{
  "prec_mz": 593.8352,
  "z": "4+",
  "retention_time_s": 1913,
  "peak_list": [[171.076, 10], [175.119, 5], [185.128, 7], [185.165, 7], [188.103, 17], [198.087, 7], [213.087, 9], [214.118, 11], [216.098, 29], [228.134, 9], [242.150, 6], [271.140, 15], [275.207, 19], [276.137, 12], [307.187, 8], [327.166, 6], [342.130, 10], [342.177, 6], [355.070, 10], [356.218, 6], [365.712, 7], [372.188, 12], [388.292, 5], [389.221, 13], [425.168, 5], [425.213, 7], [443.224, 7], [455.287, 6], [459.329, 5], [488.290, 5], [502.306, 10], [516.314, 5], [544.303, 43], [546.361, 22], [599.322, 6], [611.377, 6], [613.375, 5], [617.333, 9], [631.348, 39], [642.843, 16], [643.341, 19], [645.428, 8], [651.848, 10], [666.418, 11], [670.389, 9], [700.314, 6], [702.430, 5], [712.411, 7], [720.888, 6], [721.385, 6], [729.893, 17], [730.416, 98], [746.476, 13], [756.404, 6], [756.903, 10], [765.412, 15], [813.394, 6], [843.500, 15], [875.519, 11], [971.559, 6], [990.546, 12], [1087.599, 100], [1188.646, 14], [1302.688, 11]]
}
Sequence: M[+15.9949]KLIEVIAGVNTPDETVSAIKK
Confidence in the match: 99%
Modifications: oxidation on M1 | Calculated monoisotopic mass: 2371.3032 Da | Error: +3.6 ppm | Backbone bonds with an ion: 19 of 21 | Neutral mass: 2371.312 Da | Order taken from the database: M1-K2
Fragment annotation: 275.21 is y2 +KK, 388.29 is y3 +I, 459.33 is y4 +A, 546.36 is y5 +S, 645.43 is y6 +V, 746.48 is y7 +T, 875.52 is y8 +E, 990.55 is y9 +D, 1087.60 is y10 +P, 544.30 is y10²⁺, 1188.65 is y11 +T, 1302.69 is y12 +N, 651.85 is y12²⁺, 729.89 is y14²⁺ +GV, 765.41 is y15²⁺ +A, 276.14 is b2 +M[+15.9949]K, 389.22 is b3 +L, 502.31 is b4 +I, 631.35 is b5 +E, 730.42 is b6 +V, 365.71 is b6²⁺, 843.50 is b7 +I, 971.56 is b9 +AG, 642.84 is y12-H2O²⁺, 643.34 is y12-NH3²⁺, 720.89 is y14-H2O²⁺, 721.39 is y14-NH3²⁺, 756.40 is y15-H2O²⁺, 756.90 is y15-NH3²⁺, 666.42 is b6-CH4SO, 712.41 is b6-H2O, 185.13 is int IA, 188.10 is int NT-CO, 198.09 is int NT-H2O, 213.09 is int PD, 214.12 is int VN, 216.10 is int NT, 228.13 is int AGV, 242.15 is int IAG, 271.14 is int GVN, 342.13 is int PDE, 342.18 is int AGVN, 356.22 is int LIE, 372.19 is int GVNT, 455.29 is int LIEV

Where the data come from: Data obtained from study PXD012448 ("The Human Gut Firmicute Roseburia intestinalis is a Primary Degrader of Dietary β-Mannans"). The sample derives from Roseburia intestinalis L1-82. The sample: strain: L1-82; genome: PRJNA30005; medium: YCFA with 0.5% glucose; time: mid-exponential phase. Enzyme: trypsin. How were the spectra acquired? On Q Exactive, using HCD.